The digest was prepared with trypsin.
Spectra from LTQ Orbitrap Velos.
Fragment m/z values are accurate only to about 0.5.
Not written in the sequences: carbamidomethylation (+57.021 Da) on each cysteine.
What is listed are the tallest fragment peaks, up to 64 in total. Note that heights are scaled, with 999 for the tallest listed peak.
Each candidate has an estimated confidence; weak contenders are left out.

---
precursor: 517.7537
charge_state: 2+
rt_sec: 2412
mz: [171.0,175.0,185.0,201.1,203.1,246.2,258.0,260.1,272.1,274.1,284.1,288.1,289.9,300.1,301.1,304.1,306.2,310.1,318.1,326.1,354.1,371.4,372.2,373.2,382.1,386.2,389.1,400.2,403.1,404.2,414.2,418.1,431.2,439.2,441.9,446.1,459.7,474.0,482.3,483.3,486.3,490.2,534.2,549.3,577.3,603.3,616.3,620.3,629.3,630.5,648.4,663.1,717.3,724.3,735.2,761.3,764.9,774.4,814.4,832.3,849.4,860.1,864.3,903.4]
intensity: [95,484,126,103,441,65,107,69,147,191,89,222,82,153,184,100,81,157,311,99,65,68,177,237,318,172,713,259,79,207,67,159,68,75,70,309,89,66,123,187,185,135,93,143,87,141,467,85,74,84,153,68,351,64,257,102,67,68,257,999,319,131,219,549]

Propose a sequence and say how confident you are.
MADTDQVVR [secure]

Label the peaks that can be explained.
* 175.0 = a2 or y1
* 185.0 = b2-H2O
* 203.1 = b2
* 274.1 = y2
* 300.1 = b3-H2O
* 318.1 = b3
* 373.2 = y3
* 534.2 = b5
* 616.3 = y5
* 717.3 = y6
* 761.3 = b7
* 832.3 = y7
* 903.4 = y8

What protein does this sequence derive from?
Activator of Hsp90 ATPase, N-terminal family protein (CGC20_39610, A0A504Y3X2), residues 99 to 107.